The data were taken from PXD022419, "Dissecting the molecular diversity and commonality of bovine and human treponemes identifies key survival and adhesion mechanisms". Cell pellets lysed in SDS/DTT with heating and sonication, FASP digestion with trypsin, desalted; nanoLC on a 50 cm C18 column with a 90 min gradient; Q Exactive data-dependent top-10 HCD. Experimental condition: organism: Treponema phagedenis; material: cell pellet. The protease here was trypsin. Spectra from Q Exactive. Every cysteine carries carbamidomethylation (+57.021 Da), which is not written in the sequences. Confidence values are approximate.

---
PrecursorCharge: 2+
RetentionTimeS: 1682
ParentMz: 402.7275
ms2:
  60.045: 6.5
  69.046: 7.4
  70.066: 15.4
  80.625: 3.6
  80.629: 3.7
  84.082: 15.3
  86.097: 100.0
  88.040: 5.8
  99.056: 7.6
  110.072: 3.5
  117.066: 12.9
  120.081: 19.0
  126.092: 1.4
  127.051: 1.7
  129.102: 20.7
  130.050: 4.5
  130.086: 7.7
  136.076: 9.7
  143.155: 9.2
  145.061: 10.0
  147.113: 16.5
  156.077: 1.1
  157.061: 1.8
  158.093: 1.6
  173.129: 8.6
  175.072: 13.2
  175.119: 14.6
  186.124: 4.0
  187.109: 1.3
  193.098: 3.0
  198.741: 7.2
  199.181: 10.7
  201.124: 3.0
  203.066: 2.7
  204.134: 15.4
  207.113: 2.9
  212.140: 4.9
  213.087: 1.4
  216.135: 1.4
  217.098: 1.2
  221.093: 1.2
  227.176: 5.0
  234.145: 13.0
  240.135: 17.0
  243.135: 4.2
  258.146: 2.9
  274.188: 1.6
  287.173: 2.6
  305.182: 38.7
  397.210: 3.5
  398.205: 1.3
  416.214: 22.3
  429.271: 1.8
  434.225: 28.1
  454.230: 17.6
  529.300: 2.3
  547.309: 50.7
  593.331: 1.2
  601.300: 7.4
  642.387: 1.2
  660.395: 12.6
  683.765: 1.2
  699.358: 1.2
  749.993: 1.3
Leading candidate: GSLLETGK
Est. probability: 99%
Modified residues: none
Elemental formula: C34H61N9O13
Calculated monoisotopic mass: 803.4389 Da
Error: +1.9 ppm
Cleavages seen: 6 of 7
From protein: peptidylprolyl isomerase (FUT82_07790, A0A0B7GSI1)
Interpreted peaks: imm. L/I at 86.097 | y5 at 547.309 | y3 at 305.182 | y4 at 434.225 | y4-H2O at 416.214 | y1-H2O at 129.102 | b3-H2O at 240.135 | y1 at 147.113 | y2 at 204.134 | imm. K-NH3 at 84.082 | a2 at 117.066 | y6 at 660.395 | internal LL-CO at 199.181 | b2 at 145.061 | internal SL-CO at 173.129 | y1-NH3 at 130.086 | imm. S at 60.045 | internal LL at 227.176 | internal LE at 243.135 | y2-H2O at 186.124 | internal SL at 201.124 | b3 at 258.146 | y3-H2O at 287.173 | y5-H2O at 529.300 | b2-H2O at 127.051 | y2-NH3 at 187.109 | y6-H2O at 642.387